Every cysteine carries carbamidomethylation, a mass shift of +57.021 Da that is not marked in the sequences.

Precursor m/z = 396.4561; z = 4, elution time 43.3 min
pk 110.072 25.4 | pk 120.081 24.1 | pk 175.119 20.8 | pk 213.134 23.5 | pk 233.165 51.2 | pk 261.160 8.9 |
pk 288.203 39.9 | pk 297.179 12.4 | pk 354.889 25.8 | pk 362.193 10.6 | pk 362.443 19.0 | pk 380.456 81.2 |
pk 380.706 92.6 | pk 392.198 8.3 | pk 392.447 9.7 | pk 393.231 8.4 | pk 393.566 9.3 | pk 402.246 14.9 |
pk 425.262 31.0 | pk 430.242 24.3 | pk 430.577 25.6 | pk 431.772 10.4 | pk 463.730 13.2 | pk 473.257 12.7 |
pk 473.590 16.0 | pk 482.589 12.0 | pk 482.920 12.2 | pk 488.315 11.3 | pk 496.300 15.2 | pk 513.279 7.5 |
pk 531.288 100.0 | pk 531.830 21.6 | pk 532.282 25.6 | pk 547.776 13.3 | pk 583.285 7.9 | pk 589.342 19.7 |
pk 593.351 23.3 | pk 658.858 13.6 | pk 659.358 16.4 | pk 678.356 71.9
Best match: M[Oxidation]EEDSIRLPAHLR
Confidence in the match: firm, 99%
Other candidates: none
Modified residues: oxidation on M1
Theoretical neutral mass: 1581.7933 Da
Precursor mass error: +1.2 ppm
Intensity explained: 49%
Observed mass: 1581.795 Da
Residues whose order the peaks leave open: M1-E3, R7-L8
Ions assigned: Imm-H (110.072) | y(1) (175.119) | y(3)(2+) (213.134) | y(2) (288.203) | y(5)(2+) (297.179) | y(9)(3+) (354.889) | prec-CH4SO(4+) (380.456) | prec-CH4SO(4+) isotope (380.706) | prec-NH3(4+) (392.198) | prec-NH3(4+) isotope (392.447) | y(10)(3+) (393.231) | y(10)(3+) isotope (393.566) | y(3) (425.262) | y(7)(2+) (431.772) | y(8)(2+) (488.315) | y(4) (496.300) | y(9)(2+) (531.830) | y(10)(2+) (589.342) | y(5) (593.351)

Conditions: Source species: Homo sapiens. Proteolytic enzyme: trypsin. Fragment ions were generated by HCD.